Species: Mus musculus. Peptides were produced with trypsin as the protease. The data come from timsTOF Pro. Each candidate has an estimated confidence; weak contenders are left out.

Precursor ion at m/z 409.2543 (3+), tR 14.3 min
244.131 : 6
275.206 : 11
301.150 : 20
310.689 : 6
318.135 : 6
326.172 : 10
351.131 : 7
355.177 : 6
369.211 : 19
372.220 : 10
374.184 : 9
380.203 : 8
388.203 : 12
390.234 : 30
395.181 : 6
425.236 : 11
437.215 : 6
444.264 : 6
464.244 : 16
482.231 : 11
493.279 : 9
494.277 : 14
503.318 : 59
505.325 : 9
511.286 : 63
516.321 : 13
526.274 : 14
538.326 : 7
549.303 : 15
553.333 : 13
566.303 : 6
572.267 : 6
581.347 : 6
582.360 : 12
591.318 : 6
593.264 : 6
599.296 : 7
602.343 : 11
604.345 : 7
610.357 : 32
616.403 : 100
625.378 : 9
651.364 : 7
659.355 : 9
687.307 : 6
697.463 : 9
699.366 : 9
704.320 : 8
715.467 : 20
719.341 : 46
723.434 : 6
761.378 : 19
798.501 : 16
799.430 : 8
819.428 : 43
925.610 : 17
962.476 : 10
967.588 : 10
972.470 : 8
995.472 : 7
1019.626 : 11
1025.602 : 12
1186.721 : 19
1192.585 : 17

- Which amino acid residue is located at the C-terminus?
  K, that is, lysine.

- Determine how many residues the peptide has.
  The peptide has 11 residues.

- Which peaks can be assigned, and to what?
  275.206 y2 +KK, 390.234 y3 +D, 503.318 y4 +L, 616.403 y5 +L, 715.467 y6 +V, 925.610 y8 +PL, 301.150 b3 +GKD, 511.286 b5 +PL, 610.357 b6 +V, 723.434 b7 +L, 372.220 y3-H2O, 697.463 y6-H2O, 493.279 b5-H2O, 582.360 a6, 244.131 int KD, 326.172 int DPL, 425.236 int DPLV

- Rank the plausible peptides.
  GKDPLVLLDKK, probability 99%